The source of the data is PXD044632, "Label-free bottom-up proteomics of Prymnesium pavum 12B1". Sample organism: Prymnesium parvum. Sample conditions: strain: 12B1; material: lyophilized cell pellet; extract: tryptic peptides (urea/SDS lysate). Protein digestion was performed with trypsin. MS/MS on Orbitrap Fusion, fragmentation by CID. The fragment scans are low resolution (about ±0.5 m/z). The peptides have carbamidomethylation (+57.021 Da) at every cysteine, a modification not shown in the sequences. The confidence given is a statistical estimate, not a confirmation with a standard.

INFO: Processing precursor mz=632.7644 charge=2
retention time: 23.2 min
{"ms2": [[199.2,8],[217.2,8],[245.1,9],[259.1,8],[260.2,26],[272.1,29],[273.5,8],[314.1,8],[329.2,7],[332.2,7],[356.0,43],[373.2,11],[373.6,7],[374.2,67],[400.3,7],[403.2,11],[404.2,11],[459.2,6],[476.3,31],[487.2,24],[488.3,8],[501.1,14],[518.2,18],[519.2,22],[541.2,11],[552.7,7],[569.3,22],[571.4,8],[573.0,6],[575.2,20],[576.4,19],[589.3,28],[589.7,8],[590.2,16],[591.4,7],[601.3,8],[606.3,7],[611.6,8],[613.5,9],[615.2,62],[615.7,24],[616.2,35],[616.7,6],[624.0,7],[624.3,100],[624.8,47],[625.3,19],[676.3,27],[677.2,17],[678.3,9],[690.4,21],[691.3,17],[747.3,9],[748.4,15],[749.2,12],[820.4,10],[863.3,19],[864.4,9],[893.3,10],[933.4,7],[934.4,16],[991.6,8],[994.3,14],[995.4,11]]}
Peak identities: 272.1 [y2] | 373.2 [y3] | 575.2 [y5] | 676.3 [y6] | 747.3 [y7] | 374.2 [y7 2+] | 933.4 [y9] | 332.2 [b3] | 403.2 [b4] | 518.2 [b5] | 589.3 [b6] | 690.4 [b7] | 314.1 [b3-H2O] | 571.4 [b6-H2O] | 624.0 [precursor-H2O 2+]
Possible identities:
1. DSEADATSDTPR [0.99]
Explained intensity: 25%
Bonds covered: 7 of 11
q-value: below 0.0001
Species: Prymnesium parvum